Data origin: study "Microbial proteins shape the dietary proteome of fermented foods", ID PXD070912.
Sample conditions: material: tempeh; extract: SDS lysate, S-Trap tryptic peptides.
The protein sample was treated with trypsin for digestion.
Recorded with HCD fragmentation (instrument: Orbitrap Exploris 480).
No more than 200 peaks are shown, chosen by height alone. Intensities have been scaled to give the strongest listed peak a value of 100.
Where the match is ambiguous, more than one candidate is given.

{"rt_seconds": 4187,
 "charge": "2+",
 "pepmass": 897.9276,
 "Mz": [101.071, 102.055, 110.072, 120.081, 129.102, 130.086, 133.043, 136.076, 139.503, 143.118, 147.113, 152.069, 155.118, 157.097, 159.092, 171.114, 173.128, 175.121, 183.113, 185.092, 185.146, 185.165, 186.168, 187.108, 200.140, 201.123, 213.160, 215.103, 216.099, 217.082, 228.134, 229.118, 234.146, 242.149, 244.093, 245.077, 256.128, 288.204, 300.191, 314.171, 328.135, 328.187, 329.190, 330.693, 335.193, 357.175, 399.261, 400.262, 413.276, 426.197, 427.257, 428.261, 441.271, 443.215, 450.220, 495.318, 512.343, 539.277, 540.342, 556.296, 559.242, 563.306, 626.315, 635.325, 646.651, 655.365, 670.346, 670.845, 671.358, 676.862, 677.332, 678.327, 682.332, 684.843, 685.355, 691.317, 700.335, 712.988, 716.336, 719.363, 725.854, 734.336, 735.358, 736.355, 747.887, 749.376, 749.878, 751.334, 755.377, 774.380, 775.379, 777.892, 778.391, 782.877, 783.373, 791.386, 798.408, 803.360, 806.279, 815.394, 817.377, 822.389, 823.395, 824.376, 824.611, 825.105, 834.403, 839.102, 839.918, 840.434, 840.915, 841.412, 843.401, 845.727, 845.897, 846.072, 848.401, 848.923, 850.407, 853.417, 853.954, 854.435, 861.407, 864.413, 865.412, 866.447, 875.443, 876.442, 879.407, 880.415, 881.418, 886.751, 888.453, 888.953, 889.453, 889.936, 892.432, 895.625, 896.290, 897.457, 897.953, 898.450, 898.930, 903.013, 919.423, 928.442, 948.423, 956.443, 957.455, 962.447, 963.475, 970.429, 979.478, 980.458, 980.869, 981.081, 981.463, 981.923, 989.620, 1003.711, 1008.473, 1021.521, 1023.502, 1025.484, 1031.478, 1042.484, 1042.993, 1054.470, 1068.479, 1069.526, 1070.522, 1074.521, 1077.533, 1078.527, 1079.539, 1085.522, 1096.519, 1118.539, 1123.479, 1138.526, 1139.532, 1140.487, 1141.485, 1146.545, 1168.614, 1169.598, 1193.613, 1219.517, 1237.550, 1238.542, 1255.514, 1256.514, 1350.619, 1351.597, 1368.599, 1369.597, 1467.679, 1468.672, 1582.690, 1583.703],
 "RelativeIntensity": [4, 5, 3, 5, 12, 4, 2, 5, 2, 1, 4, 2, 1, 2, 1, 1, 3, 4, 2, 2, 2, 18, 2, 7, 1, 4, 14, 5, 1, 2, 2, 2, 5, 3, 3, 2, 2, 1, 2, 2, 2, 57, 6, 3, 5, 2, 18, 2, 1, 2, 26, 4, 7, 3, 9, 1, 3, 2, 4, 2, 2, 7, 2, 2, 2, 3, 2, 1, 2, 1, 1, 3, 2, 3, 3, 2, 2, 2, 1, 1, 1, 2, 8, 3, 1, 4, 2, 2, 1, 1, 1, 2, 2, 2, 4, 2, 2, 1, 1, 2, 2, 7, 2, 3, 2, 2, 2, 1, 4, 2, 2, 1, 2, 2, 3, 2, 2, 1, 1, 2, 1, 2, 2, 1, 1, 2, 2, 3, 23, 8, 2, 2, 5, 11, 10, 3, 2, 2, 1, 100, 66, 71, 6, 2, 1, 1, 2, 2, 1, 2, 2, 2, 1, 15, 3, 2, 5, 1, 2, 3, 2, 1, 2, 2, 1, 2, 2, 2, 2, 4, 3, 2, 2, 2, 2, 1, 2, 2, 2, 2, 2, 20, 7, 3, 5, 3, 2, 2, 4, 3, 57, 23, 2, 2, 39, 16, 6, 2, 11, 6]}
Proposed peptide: VLDVIDC[Carbamidomethyl]TGSGDIDTSK (0.99)
Mods: carbamidomethylation on C7 | Chemical formula: C73H123N19O31S | Precursor mass error: +3.0 ppm | Bond coverage: 16 of 16 | Neutral mass: 1793.841 Da
Fragment ions: 328.187 is b3, 1255.514 is y12, 1368.599 is y13, 427.257 is b4, 879.407 is y9, 1256.514 is y12 isotope, 1140.487 is y11, 399.261 is a4, 185.165 is a2, 1369.597 is y13 isotope, 980.458 is y10, 213.160 is b2, 129.102 is y1-H2O, 1582.690 is y15, 450.220 is y4, 735.358 is y7, 880.415 is y9 isotope, 563.306 is y5, 441.271 is internal LDVI, 187.108 is internal DV-CO, 1141.485 is y11 isotope, 822.389 is y8, 1583.703 is y15 isotope, 329.190 is b3 isotope, 1467.679 is y14, 215.103 is internal DV, 981.463 is y10 isotope, 335.193 is y3, 234.146 is y2, 540.342 is b5, 428.261 is b4 isotope, 201.123 is internal LD-CO, 147.113 is y1, 130.086 is y1-NH3, 443.215 is internal DVID, 736.355 is y7 isotope, 512.343 is a5, 655.365 is b6, 678.327 is y6, 962.447 is y10-H2O, 400.262 is a4 isotope, 229.118 is internal LD, 848.401 is y16++, 1468.672 is y14 isotope, 300.191 is a3, 734.336 is y14++, 881.418 is y9 2nd isotope, 815.394 is b7, 823.395 is y8 isotope, 861.407 is y9-H2O, 1042.484 is b10-H2O, 133.043 is immonium C(cam), 217.082 is internal DT, 186.168 is a2 isotope